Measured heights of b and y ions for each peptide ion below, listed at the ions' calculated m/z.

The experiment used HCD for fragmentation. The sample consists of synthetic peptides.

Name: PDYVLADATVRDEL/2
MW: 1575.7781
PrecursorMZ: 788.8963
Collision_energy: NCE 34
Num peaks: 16
132.1019 5 y1
213.0870 91 b2
376.1503 100 b3
475.2187 27 b4
532.2725 9 y4
588.3028 3 b5
631.3409 9 y5
732.3887 14 y6
774.3668 2 b7
803.4258 58 y7
918.4527 37 y8
989.4898 71 y9
1102.5739 80 y10
1201.6423 27 y11
1364.7056 14 y12
1479.7325 10 y13

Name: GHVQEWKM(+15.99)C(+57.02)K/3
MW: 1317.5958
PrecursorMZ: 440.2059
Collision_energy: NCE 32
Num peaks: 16
147.1128 31 y1
195.0876 100 b2
291.6405 2 y4++
294.1561 36 b3
307.1435 26 y2
384.6802 7 y5++
422.2146 22 b4
433.2194 3 b7++
454.1789 17 y3
513.2308 7 y7++
551.2573 25 b5
562.7650 14 y8++
582.2738 10 y4
737.3365 4 b6
768.3531 6 y5
897.3958 8 y6

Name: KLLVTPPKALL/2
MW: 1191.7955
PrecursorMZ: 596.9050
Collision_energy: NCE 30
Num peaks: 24
132.1019 6 y1
242.1863 17 b2
245.1860 18 y2
316.2231 2 y3
319.7154 1 y6++
355.2704 18 b3
370.2393 2 y7++
439.2971 4 b8++
444.3181 2 y4
454.3388 30 b4
474.8157 26 b9++
531.3577 21 b10++
541.3708 10 y5
555.3865 37 b5
638.4236 100 y6
652.4392 4 b6
739.4713 46 y7
749.4920 3 b7
838.5397 18 y8
877.5870 9 b8
948.6241 10 b9
951.6237 32 y9
1061.7081 3 b10
1064.7078 12 y10